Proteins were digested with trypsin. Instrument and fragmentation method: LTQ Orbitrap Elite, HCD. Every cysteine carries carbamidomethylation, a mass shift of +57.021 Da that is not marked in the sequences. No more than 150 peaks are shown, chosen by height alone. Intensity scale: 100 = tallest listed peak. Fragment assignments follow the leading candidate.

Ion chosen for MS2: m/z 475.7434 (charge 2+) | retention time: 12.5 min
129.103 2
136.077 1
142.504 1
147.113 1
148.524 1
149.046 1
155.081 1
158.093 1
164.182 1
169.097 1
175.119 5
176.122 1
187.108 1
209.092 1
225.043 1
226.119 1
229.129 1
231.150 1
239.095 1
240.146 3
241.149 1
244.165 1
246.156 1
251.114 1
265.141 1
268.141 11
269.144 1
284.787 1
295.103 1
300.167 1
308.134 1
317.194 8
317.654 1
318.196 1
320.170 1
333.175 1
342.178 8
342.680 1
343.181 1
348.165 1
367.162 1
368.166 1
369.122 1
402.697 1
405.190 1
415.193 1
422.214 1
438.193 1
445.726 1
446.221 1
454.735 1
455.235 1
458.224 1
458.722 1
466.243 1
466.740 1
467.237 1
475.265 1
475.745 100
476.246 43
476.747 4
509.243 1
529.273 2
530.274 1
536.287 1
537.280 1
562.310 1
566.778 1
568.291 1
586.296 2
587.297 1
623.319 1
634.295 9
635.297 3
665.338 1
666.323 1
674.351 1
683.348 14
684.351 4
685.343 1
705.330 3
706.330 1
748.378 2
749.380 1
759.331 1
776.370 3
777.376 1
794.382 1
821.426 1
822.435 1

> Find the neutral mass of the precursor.
949.472 Da, calculated as (m/z − 1.00728) × 2.

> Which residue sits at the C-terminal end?
Arginine, i.e. R.

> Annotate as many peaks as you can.
mz,ion
155.081,int PG
158.093,y1-NH3
175.119,y1
176.122,y1 iso1
229.129,y2-NH3
240.146,a2
241.149,a2 iso1
246.156,y2
251.114,b2-NH3
265.141,y5^2
268.141,b2
269.144,b2 iso1
300.167,y3-NH3
317.194,y3
317.654,b6^2
318.196,y3 iso1
333.175,y7-H2O^2
342.178,y7^2
342.680,y7^2 iso1
343.181,y7^2 iso2
348.165,b3-NH3
367.162,int PGPD
368.166,int PGPD iso1
405.190,b4-NH3
415.193,y4-NH3
422.214,b4
466.740,parent-H2O^2
467.237,parent-H2O^2 iso1
475.745,parent^2
476.246,parent^2 iso1
476.747,parent^2 iso2
529.273,y5
530.274,y5 iso1
586.296,y6
587.297,y6 iso1
634.295,b6
635.297,b6 iso1
665.338,y7-H2O
666.323,y7-NH3
683.348,y7
684.351,y7 iso1
705.330,b7
706.330,b7 iso1
748.378,a8
749.380,a8 iso1
776.370,b8
777.376,b8 iso1

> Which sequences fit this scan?
(pyro)-QRPGPDAAR 99%

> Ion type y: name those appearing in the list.
y1, y2, y3, y5, y6 and y7.

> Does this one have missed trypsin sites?
Count: 0.

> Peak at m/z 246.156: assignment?
Identity of m/z 246.156: y2 - the last 2 residues (AR), charge 1+.

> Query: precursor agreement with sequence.
By calculation the m/z is 475.7438, which means an error of -0.8 ppm.